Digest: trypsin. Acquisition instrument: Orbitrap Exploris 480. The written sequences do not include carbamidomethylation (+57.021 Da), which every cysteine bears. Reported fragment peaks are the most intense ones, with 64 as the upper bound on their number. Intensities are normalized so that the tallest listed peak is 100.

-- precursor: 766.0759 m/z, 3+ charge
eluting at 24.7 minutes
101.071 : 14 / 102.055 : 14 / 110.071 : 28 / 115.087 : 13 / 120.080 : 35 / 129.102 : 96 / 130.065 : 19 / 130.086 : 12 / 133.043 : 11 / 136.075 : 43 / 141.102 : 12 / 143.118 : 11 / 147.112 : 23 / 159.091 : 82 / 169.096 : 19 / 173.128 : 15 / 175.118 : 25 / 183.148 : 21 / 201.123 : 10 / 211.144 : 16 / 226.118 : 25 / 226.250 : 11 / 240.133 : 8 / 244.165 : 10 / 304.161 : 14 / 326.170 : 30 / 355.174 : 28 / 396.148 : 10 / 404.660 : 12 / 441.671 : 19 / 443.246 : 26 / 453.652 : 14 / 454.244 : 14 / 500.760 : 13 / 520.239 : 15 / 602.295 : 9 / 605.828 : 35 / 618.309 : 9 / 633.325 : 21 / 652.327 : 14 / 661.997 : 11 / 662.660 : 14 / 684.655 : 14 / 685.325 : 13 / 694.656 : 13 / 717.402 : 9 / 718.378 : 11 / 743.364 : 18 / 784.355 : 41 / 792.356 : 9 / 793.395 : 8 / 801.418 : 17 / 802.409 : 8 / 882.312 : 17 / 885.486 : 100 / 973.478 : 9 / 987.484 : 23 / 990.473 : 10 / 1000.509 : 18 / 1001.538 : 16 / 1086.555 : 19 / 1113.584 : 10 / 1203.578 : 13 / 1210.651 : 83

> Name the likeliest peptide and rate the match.
FDKEIPAWVPLDPAAQNTKR (prob. 99%)

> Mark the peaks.
y1+ +R = 175.118, y6+ = 717.402, y8+ +PA = 885.486, y8++ = 443.246, y9+ +D = 1000.509, y9++ = 500.760, y10+ +L = 1113.584, y11+ +P = 1210.651, y11++ = 605.828, b4+ = 520.239, b5+ +I = 633.325, b7+ +PA = 801.418, b8+ +W = 987.484, b9+ +V = 1086.555, int. PAA = 240.133, int. PLD = 326.170, int. PAW = 355.174, int. PAWV = 454.244, Q immonium = 101.071, E immonium = 102.055, F immonium = 120.080, W immonium = 159.091

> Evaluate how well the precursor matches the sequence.
The error is +2.0 ppm relative to the theoretical m/z of 766.0743.

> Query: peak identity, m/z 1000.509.
That's y9+ at m/z 1000.509, in other words the last 9 residues (DPAAQNTKR), charge 1+.

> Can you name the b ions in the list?
b4, b5, b7, b8 and b9.

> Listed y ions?
y1, y6, y8, y9, y10 and y11.